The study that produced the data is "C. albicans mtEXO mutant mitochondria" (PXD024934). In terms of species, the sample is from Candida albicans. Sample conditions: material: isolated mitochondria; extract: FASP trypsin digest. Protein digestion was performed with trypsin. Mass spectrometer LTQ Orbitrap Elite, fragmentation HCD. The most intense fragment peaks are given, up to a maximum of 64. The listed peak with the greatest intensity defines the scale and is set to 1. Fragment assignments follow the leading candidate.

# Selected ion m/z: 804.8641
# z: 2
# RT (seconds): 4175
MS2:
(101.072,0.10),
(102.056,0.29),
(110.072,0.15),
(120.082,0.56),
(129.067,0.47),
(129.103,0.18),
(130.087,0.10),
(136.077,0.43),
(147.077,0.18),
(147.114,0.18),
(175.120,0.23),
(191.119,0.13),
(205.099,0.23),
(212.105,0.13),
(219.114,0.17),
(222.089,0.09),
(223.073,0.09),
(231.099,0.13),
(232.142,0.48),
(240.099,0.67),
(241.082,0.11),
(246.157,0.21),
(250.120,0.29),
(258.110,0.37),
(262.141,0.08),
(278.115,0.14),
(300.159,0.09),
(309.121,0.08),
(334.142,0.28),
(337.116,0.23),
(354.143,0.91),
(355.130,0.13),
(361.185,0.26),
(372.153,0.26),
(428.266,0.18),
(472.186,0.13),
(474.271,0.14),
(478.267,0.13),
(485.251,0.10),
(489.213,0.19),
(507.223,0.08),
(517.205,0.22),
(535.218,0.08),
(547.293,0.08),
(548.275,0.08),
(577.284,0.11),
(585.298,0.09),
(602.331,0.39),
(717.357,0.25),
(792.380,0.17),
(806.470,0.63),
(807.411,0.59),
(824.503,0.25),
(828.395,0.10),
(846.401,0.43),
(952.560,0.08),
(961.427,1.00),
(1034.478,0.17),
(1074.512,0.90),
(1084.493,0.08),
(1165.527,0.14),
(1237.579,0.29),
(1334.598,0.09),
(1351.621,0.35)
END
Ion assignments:
101.072 → imm(Q)
102.056 → a1+
136.077 → imm(Y)
175.120 → y1+
232.142 → y2+
240.099 → b2-H2O+
241.082 → b2-NH3+
250.120 → int(NY-CO)
258.110 → b2+
278.115 → int(NY)
300.159 → int(LEG)
354.143 → b3-H2O+
355.130 → b3-NH3+
361.185 → y3+
372.153 → b3+
474.271 → y4+
507.223 → a4+
517.205 → b4-H2O+
535.218 → b4+
585.298 → y5-NH3+
602.331 → y5+
717.357 → y6+
828.395 → y7-H2O+
846.401 → y7+
961.427 → y8+
1074.512 → y9+
1237.579 → y10+
1334.598 → y11-NH3+
1351.621 → y11+
Match: EQNYLDEDQLEGR
How sure: 99%
Other candidates: -
Error: +4.5 ppm
Explained intensity: 57%
Bonds covered: 11 of 12
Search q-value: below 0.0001
Protein: Uncharacterized protein (CAALFM_CR10800CA, A0A1D8PUA3)
Location: 302-314
Observed mass: 1607.714 Da